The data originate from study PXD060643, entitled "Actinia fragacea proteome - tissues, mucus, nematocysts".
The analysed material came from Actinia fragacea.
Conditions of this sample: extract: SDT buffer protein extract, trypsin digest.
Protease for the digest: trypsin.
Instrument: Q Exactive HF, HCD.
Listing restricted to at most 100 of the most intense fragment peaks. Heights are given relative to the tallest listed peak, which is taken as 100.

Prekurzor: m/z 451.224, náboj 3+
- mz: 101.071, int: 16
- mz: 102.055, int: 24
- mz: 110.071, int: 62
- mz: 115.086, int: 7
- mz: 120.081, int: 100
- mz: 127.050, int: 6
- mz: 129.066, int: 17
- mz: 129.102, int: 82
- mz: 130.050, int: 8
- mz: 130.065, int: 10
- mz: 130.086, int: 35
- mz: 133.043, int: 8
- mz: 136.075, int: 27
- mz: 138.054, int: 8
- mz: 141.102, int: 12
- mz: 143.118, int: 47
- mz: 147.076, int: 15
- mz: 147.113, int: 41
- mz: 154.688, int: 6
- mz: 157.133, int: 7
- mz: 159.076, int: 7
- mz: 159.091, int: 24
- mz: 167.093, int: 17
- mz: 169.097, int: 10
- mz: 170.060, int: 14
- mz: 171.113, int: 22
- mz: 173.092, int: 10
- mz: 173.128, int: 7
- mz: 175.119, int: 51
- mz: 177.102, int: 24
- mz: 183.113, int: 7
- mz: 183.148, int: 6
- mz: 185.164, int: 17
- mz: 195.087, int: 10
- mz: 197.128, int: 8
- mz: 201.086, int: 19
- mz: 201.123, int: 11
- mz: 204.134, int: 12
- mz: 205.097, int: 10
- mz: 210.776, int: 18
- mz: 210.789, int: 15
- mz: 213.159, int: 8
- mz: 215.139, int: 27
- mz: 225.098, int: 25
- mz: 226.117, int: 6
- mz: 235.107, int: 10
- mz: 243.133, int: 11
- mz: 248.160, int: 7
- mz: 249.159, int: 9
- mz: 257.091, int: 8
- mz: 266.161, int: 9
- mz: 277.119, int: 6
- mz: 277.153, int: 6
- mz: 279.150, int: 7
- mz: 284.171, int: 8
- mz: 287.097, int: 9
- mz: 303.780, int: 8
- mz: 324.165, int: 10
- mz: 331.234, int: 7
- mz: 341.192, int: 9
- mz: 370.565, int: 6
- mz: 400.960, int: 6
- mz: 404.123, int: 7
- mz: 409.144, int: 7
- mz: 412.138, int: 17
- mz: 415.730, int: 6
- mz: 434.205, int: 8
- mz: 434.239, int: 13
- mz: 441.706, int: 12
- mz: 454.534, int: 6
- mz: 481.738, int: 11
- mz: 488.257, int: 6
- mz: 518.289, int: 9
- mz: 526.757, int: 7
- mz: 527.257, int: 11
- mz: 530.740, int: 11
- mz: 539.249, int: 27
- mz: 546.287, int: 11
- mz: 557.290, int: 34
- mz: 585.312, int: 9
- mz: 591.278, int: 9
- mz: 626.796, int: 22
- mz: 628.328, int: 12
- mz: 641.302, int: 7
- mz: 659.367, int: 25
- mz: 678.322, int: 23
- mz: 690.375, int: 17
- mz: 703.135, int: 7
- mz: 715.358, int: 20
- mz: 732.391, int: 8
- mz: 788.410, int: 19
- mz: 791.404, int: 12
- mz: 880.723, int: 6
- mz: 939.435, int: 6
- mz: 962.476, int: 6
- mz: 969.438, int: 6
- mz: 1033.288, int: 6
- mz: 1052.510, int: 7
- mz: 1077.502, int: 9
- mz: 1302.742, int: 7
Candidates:
- VAELGHC(cam)PFH(cam)K (70%)
- something unlisted (30%)
Ions assigned: {"147.11": "y(1)", "341.19": "y(2)", "488.26": "y(3)", "585.31": "y(4)", "441.71": "y(6)++", "1052.51": "y(8)", "526.76": "y(8)++", "591.28": "y(9)++", "626.80": "y(10)++", "171.11": "b(2)", "129.10": "y(1)-H2O", "130.09": "y(1)-NH3", "324.17": "y(2)-NH3", "143.12": "a(2)", "102.06": "imm E", "110.07": "imm H", "120.08": "imm F", "133.04": "imm C(cam)"}